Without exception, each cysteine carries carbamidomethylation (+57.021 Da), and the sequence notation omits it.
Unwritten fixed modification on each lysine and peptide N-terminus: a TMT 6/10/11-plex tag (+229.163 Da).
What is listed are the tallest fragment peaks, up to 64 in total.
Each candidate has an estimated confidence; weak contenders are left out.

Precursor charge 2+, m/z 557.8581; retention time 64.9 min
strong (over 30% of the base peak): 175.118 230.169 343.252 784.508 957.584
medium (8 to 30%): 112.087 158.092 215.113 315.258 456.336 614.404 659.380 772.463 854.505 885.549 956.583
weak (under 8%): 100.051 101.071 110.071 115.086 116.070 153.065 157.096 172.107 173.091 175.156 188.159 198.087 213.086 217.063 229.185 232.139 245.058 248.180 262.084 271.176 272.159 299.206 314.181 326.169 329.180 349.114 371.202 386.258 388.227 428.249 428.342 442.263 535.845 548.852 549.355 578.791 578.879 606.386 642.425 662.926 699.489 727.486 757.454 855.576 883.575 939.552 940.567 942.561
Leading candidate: LITGLGVGR
Assignment confidence: high
Mods: only the fixed ones | Precursor error: -5.1 ppm | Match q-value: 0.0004 | Taxon: Mus musculus | Neutral mass: 1113.702 Da
Assignments: tag ion 230.169, b1 343.252, y1 175.118, b6 784.508, y8 772.463, y1-NH3 158.092, b4 614.404, a1 315.258, y7 659.380, y2-NH3 215.113, b2 456.336, immonium R-NH3 112.087, y4 388.227, b7 883.575, y2 232.139, b5 727.486, a5 699.489, a2 428.342, prec-H2O++ isotope 549.355, prec-H2O++ 548.852, y4-NH3 371.202, y3-NH3 314.181, internal TGLG 329.180, internal ITG 272.159, a7 855.576, internal GV 157.096

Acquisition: Biological source: Mus musculus. Sample details: material: CD4+ T cell blasts; extract: streptavidin affinity purification; mixed: p110δ-AviTag vs control pull-down, unstimulated vs TCR-stimulated. The digest was prepared with trypsin. MS/MS on Q Exactive Plus, fragmentation by HCD.